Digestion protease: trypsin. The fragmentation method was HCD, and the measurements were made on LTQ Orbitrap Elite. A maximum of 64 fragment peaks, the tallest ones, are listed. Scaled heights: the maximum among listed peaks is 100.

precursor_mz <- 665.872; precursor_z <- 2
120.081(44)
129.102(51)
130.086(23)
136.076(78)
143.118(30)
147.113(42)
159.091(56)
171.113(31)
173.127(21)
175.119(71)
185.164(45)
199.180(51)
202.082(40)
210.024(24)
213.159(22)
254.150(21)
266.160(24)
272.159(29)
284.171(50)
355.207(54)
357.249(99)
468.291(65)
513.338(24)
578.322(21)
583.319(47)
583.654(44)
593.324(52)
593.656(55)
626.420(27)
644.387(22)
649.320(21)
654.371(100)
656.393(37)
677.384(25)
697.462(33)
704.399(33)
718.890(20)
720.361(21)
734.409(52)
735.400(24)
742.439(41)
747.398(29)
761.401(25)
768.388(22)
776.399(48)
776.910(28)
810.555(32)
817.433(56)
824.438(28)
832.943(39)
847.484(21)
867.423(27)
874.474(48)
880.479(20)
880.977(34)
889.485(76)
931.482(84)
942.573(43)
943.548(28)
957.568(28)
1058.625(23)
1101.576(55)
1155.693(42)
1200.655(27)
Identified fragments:
y1-H2O: 129.102
y1-NH3: 130.086
y1: 147.113
b2: 202.082
y3: 357.249
y5: 513.338
y6: 626.420
y7: 697.462
y10: 1058.625
Best match: SNATM[+15.9949]LALGVPIK
ID confidence: 0.90
Mods: oxidation on M5
Calculated mass: 1329.7326 Da
Intensity explained: 14%
Bonds covered: 7 of 12
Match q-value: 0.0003
Measured neutral mass: 1329.729 Da